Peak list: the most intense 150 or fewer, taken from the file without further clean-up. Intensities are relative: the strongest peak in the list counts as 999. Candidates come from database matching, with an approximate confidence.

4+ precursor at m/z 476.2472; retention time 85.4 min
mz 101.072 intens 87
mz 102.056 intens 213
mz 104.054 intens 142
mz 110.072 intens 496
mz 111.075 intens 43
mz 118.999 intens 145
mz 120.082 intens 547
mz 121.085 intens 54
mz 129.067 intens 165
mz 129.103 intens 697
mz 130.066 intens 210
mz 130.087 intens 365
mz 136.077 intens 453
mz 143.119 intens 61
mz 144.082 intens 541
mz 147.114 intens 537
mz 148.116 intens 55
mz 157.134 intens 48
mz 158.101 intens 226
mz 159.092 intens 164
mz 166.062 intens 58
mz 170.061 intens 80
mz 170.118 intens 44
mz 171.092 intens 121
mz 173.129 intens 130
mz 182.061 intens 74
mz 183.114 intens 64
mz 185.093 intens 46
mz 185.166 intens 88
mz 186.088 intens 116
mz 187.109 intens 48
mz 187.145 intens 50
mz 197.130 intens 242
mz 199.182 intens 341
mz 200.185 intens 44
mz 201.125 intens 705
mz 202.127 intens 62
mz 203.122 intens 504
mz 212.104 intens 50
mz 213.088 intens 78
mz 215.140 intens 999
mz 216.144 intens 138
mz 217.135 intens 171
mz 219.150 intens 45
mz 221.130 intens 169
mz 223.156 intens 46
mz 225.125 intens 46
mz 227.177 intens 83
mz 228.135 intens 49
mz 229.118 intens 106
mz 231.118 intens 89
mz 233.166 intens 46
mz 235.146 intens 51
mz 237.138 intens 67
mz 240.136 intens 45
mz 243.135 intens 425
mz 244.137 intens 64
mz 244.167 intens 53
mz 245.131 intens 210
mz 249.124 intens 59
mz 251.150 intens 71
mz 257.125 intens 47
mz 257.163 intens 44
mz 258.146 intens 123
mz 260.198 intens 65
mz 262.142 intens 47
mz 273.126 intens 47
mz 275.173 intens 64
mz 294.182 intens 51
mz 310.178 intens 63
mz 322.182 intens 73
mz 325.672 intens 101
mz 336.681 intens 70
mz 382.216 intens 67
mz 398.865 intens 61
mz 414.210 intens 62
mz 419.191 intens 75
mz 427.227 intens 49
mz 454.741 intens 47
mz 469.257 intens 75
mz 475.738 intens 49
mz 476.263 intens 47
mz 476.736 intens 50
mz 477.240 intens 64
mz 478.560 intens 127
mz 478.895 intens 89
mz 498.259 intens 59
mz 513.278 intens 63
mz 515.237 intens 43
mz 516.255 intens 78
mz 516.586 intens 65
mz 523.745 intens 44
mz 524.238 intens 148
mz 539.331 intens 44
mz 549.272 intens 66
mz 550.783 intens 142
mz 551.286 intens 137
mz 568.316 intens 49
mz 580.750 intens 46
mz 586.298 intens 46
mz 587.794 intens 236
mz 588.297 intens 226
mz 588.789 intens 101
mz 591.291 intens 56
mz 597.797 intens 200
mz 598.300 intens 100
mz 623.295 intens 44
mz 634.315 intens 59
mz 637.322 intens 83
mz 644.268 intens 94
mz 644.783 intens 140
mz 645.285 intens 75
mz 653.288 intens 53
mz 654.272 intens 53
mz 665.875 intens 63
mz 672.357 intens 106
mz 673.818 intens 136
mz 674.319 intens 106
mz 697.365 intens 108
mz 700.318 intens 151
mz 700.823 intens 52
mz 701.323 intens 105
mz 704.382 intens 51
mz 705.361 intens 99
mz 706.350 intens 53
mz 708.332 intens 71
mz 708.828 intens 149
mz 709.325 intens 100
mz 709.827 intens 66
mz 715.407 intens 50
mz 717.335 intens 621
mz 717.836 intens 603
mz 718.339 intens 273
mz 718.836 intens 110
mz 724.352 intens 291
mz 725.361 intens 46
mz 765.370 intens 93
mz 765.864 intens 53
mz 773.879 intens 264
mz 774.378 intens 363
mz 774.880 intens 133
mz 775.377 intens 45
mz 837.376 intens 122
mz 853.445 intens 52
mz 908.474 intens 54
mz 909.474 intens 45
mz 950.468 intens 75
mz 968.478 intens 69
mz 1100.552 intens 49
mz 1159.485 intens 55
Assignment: LEILSGDHEQRYWQK
Est. probability: 0.99
Elemental formula: C85H128N24O26
Theoretical neutral mass: 1900.9432 Da
Precursor mass error: +8.7 ppm
Share of listed intensity explained: 45%
Bond coverage: 8 of 14
Order not fixed by the main ion series: L1-E2, G6-D7, H8-E9, Q10-W13
Identified fragments:
215.140: a2
129.103: y1-H2O
717.335: y11 2+
717.836: y11 2+ iso1
147.114: y1
110.072: imm(H)
136.077: imm(Y)
243.135: b2
130.087: y1-NH3
774.378: y12 2+ iso1
718.339: y11 2+ iso2
773.879: y12 2+
587.794: y8 2+
588.297: y8 2+ iso1
102.056: imm(E)
159.092: imm(W)
708.828: y11-NH3 2+
216.144: a2 iso1
673.818: y10 2+
774.880: y12 2+ iso2
478.560: y11 3+
258.146: y2-NH3
718.836: y11 2+ iso3
674.319: y10 2+ iso1
709.325: y11-NH3 2+ iso1
765.370: y12-NH3 2+
478.895: y11 3+ iso1
101.072: imm(Q)
516.255: y12 3+
708.332: y11-H2O 2+
709.827: y11-NH3 2+ iso2
516.586: y12 3+ iso1
244.137: b2 iso1
275.173: y2
414.210: internal EQR
634.315: internal QRYW
148.116: y1 iso1
908.474: y6
454.741: y6 2+
225.125: b2-H2O
909.474: y6 iso1
775.377: y12 2+ iso3
257.163: y2-H2O
111.075: imm(H) iso1

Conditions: Organism: Homo sapiens. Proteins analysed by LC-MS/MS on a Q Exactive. The sample: method: Q Exactive, LC-MS/MS. Digestion of the proteins employed trypsin. Dissociation method: HCD.